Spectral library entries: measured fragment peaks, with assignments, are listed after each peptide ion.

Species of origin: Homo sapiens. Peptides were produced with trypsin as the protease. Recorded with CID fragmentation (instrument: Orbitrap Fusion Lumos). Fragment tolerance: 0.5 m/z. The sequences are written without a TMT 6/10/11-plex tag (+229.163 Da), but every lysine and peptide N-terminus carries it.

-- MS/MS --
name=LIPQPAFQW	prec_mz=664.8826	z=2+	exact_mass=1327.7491
mass      rel. int. annotation
276.15    75
315.16    139       a1
316.08    143       y2-NH3
333.12    203       y2
343.15    47        b1
389.73    48
409.21    39
425.19    294
425.80    72
444.07    236
445.12    49
456.18    622       b2
457.19    107       b2 iso1
463.03    34        y3-NH3
480.12    100       y3
484.71    62
498.76    811
500.29    33
509.84    46
519.55    46
560.06    67
562.69    194
569.50    88
573.93    33
577.85    47
579.55    41
599.10    98
602.38    32
609.18    64
613.01    41
617.10    46
619.42    41
620.23    63
621.86    32
627.03    40
628.16    37
629.22    42
631.06    57
631.96    36
636.98    40
642.17    36
647.22    69
648.18    706       y5
649.29    193       y5 iso1
650.61    46
652.65    77
653.36    61        a4
655.92    301       precursor-H2O(2+)
681.32    999       b4
682.28    146       b4 iso1
683.96    61
706.14    52
742.13    34
839.26    36
840.01    64
849.43    361       b6
850.41    83        b6 iso1
873.28    531       y7
874.29    154       y7 iso1
903.30    35
996.45    511       b7
997.46    181       b7 iso1
1124.46   97        b8
1125.51   50        b8 iso1
Est. probability: 99%

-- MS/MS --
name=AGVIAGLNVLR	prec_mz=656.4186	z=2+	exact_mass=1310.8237
mass      rel. int. annotation
230.26    274
301.13    199       b1
358.19    256       b2
376.21    113
429.15    315       a3
457.14    554       b3
458.21    119       b3 iso1
512.72    365
543.24    156
555.48    286
570.17    532       b4
573.75    368
594.32    107
600.83    116
612.33    272
613.33    144
617.32    119
620.43    138
623.49    137
624.27    224
627.60    208
628.51    187
631.67    107
634.17    291
635.08    110
635.76    127
636.49    111
638.16    242
638.98    245
640.23    420
641.24    464       b5
642.07    364
642.85    113
643.60    199
644.56    140
646.48    163
647.55    999       precursor-H2O(2+)
648.87    137
649.54    154
650.39    149
671.41    383       y6
698.28    413       b6
725.60    173
740.60    112
742.29    555       y7
743.39    135       y7 iso1
758.25    134
792.77    138
811.37    250       b7
855.37    727       y8
856.41    181       y8 iso1
925.33    246       b8
926.43    127       b8 iso1
954.50    160       y9
1011.45   560       y10
1012.62   136       y10 iso1
1024.42   364       b9
1082.47   209
1137.52   332       b10
1138.65   106       b10 iso1
1154.44   218
1155.45   334
1156.47   463
1157.84   581
Est. probability: 99%